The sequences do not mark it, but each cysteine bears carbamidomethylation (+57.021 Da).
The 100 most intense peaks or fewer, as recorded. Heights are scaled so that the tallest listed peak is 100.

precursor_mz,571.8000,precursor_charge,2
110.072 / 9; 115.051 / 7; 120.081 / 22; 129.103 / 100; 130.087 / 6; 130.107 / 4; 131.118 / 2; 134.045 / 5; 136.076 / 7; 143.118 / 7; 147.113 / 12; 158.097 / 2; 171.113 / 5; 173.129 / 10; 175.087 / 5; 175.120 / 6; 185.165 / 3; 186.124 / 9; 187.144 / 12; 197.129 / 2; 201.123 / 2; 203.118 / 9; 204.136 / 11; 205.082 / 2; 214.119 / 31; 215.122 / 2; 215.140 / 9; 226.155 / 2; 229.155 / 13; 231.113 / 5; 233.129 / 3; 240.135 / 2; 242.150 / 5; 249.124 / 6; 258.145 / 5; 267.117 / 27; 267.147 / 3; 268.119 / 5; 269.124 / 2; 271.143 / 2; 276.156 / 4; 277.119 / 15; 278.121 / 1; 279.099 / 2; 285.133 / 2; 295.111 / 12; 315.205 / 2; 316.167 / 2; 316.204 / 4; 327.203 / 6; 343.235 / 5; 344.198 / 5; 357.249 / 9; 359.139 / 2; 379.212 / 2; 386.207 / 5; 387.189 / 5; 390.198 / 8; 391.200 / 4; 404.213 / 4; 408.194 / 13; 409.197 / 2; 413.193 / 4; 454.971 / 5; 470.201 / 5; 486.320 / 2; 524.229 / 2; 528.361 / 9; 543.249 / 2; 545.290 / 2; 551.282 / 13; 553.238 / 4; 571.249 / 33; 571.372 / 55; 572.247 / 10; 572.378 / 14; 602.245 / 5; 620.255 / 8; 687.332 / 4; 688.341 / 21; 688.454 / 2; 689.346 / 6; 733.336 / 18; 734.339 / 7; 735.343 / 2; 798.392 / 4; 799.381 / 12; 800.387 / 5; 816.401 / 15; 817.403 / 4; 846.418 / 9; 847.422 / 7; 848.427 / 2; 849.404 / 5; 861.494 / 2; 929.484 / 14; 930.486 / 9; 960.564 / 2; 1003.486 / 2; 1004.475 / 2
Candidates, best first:
- [+43.0058]-AVIQHFQEK - 0.99
Modifications: carbamylation on the N-terminus
Theoretical neutral mass: 1141.5880 Da
Precursor error: -2.2 ppm
Matched intensity: 41%
Bond coverage: 8 of 8
Observed mass: 1141.585 Da
Stretches of unproven order: none
Assigned peaks: 110.072 -> immonium H | 115.051 -> b1 | 120.081 -> immonium F | 129.103 -> y1-H2O | 130.087 -> y1-NH3 | 130.107 -> y1-H2O M+1 | 147.113 -> y1 | 186.124 -> a2 | 214.119 -> b2 | 215.122 -> b2 M+1 | 258.145 -> y2-H2O | 276.156 -> y2 | 327.203 -> b3 | 379.212 -> int. IQH | 386.207 -> y3-H2O | 387.189 -> y3-NH3 | 404.213 -> y3 | 413.193 -> int. QHF | 551.282 -> y4 | 688.341 -> y5 | 689.346 -> y5 M+1 | 798.392 -> y6-H2O | 799.381 -> y6-NH3 | 800.387 -> y6-NH3 M+1 | 816.401 -> y6 | 817.403 -> y6 M+1 | 929.484 -> y7 | 930.486 -> y7 M+1

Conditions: Species of origin: Homo sapiens. Conditions of this sample: strain: HEK293T; material: cells; method: Q Exactive, data-dependent MS/MS. The sample was digested using trypsin. Fragmented by HCD.